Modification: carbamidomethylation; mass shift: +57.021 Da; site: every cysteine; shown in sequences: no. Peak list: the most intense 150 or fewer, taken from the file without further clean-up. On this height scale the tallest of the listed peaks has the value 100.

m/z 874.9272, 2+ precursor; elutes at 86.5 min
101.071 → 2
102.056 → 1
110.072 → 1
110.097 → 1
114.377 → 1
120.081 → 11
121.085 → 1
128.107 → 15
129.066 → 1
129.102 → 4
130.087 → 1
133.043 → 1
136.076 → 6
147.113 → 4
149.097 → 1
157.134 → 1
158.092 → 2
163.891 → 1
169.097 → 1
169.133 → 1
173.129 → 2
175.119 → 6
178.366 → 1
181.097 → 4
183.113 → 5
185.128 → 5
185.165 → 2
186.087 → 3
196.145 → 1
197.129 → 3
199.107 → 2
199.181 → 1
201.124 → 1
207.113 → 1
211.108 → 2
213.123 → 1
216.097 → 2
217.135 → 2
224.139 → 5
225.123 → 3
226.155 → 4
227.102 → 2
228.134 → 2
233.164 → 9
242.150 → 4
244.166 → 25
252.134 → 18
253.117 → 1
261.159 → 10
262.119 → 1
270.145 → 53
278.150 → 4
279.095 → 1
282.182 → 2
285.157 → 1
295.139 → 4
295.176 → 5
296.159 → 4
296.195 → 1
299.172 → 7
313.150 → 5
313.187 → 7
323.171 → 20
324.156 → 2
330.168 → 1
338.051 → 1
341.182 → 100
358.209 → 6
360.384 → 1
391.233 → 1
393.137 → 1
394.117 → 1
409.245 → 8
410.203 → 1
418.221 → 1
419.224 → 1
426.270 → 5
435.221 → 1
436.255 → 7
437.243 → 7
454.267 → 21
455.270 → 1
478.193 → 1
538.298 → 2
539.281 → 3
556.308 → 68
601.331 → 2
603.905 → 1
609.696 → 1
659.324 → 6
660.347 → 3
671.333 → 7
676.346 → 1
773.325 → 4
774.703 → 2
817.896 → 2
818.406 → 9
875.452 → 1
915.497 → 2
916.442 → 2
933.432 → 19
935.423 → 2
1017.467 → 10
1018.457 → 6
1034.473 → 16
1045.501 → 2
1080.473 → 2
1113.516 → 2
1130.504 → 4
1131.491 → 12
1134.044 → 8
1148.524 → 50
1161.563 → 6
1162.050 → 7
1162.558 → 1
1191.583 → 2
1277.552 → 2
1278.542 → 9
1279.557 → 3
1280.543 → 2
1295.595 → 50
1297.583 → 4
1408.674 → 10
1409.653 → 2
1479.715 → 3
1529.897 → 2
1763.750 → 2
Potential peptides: {"[Acetyl]-LNALFNTDFDPTNPK": 0.45}
Annotation: 147.113 y1 +K | 244.166 y2 +P | 358.209 y3 +N | 556.308 y5 +PT | 671.333 y6 +D | 818.406 y7 +F | 933.432 y8 +D | 1034.473 y9 +T | 1148.524 y10 +N | 1295.595 y11 +F | 1408.674 y12 +L | 1479.715 y13 +A | 270.145 b2 +[Acetyl]-LN | 341.182 b3 +A | 454.267 b4 +L | 601.331 b5 +F | 129.102 y1-H2O | 130.087 y1-NH3 | 226.155 y2-H2O | 538.298 y5-H2O | 539.281 y5-NH3 | 1130.504 y10-H2O | 1131.491 y10-NH3 | 252.134 b2-H2O | 253.117 b2-NH3 | 323.171 b3-H2O | 324.156 b3-NH3 | 436.255 b4-H2O | 437.243 b4-NH3 | 128.107 a1 | 242.150 a2 | 313.187 a3 | 426.270 a4 | 157.134 internal AL-CO | 158.092 internal NA-CO | 181.097 internal PT-H2O | 185.128 internal AL | 186.087 internal NA | 199.107 internal PT | 216.097 internal NT | 233.164 internal LF-CO | 261.159 internal LF | 262.119 internal FN | 295.139 internal PTN-H2O | 299.172 internal NAL | 313.150 internal PTN | 410.203 internal PTNP | 478.193 internal FNTD | 120.081 F immonium | 121.085 F immonium M+1 | 455.270 b4 M+1

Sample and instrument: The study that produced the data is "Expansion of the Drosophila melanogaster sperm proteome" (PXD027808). Organism(s): Drosophila melanogaster. Experimental condition: strain: w1118; material: sperm from seminal vesicles; time: 7 days old; medium: cornmeal medium. The proteins had been digested by trypsin. MS used: Q Exactive.